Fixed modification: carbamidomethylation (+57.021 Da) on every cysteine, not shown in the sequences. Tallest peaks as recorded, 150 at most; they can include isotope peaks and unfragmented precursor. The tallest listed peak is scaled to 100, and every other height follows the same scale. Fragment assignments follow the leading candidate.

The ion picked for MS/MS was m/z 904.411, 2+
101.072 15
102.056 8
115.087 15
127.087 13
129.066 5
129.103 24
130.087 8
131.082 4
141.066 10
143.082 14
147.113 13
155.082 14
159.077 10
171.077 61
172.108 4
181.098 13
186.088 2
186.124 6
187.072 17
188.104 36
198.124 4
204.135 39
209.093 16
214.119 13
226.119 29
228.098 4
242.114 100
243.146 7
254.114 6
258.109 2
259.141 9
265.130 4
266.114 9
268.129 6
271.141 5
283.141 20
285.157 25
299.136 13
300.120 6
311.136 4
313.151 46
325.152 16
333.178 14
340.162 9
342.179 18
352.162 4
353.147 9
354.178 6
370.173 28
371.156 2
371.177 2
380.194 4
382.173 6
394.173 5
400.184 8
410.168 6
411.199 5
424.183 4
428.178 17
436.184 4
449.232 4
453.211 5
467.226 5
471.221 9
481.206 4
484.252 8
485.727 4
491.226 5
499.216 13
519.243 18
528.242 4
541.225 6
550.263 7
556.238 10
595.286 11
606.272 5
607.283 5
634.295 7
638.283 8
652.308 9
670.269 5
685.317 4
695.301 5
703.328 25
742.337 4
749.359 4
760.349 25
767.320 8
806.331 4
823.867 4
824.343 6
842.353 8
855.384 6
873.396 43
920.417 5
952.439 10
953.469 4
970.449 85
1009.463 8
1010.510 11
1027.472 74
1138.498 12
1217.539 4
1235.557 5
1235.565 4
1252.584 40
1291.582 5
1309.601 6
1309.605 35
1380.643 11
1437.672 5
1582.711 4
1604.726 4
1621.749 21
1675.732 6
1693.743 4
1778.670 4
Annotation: 147.113 y1 +K; 204.135 y2 +G; 333.178 y3 +E; 519.243 y5 +GE; 606.272 y6 +S; 703.328 y7 +P; 760.349 y8 +G; 873.396 y9 +P[Oxidation]; 970.449 y10 +P; 485.727 y10²⁺; 1027.472 y11 +G; 1252.584 y13 +PQ; 1309.601 y14 +G; 1380.643 y15 +A; 1621.749 y18 +P[Oxidation]GA; 187.072 b2 +GE; 300.120 b3 +P[Oxidation]; 428.178 b5 +GA; 499.216 b6 +A; 556.238 b7 +G; 129.103 y1-H2O; 130.087 y1-NH3; 186.124 y2-H2O; 685.317 y7-H2O; 742.337 y8-H2O; 855.384 y9-H2O; 952.439 y10-H2O; 1009.463 y11-H2O; 1138.498 y12-NH3; 1235.557 y13-NH3; 1604.726 y18-NH3; 410.168 b5-H2O; 481.206 b6-H2O; 159.077 a2; 400.184 a5; 471.221 a6; 528.242 a7; 226.119 int(AGP); 242.114 int(P[Oxidation]GA); 268.129 int(GPP[Oxidation]); 283.141 int(GPQ); 299.136 int(GPSG); 313.151 int(P[Oxidation]GAA); 325.152 int(GPP[Oxidation]G); 340.162 int(GPQG); 354.178 int(AGPQ); 370.173 int(P[Oxidation]GAAG); 371.156 int(EP[Oxidation]GA); 380.194 int(PQGP); 467.226 int(P[Oxidation]GAAGP); 541.225 int(P[Oxidation]GPSGE); 550.263 int(PQGPP[Oxidation]G); 101.072 immonium Q; 102.056 immonium E; 371.177 int(P[Oxidation]GAAG)+i
ID: GEP[Oxidation]GAAGPQGPP[Oxidation]GPSGEEGK
Reliability: fairly high
Alternatives: none in contention
Calculated mass: 1806.8020 Da; Backbone bonds with an ion: 15 of 19; Measured neutral mass: 1806.807 Da

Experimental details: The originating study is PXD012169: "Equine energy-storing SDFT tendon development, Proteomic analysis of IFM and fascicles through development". The sample material stems from Equus caballus. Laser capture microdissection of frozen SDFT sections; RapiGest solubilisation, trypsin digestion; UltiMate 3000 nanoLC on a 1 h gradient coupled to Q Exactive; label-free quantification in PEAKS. The sample: material: superficial digital flexor tendon interfascicular matrix; time: 0 days (not weight-bearing). Proteolysis was carried out with trypsin. The measurements were made on Q Exactive.